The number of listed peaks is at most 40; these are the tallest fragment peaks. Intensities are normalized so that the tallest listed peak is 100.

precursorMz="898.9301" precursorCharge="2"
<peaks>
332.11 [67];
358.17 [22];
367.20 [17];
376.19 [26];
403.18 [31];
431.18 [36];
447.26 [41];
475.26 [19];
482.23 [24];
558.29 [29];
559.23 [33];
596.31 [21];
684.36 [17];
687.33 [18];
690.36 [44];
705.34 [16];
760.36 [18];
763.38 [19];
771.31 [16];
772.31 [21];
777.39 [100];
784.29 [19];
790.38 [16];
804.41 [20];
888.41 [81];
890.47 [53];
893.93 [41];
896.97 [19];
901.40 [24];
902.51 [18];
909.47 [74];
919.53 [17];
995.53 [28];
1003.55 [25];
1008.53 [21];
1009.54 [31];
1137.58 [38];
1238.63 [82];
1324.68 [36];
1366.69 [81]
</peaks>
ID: SEDVQTEVSQVLN[+0.9840]GYK (confidence 0.98)
Modifications: deamidation on N13
Theoretical neutral mass: 1795.8476 Da
Mass error: -1.1 ppm
Explained intensity: 37%
Backbone bonds with an ion: 8 of 15
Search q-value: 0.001
Precursor neutral mass: 1795.846 Da
Order not fixed by the main ion series: S1-D3, S9-L12, G14-K16
Ion assignments:
b3 332.11
y3 367.20
a4 403.18
b4 431.18
y4 482.23
b7-H2O 771.31
b7-NH3 772.31
y8 909.47
y9 1008.53
y10 1137.58
y11 1238.63
y12 1366.69

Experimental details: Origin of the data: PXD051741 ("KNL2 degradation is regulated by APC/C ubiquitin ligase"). The sample material stems from Arabidopsis thaliana. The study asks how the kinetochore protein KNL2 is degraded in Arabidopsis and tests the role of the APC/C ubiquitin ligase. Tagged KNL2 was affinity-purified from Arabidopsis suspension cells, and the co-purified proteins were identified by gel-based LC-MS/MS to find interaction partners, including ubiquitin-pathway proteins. Sample details: extract: IgG bead affinity purification, in-gel tryptic digest. Digest: trypsin. Instrument | maXis.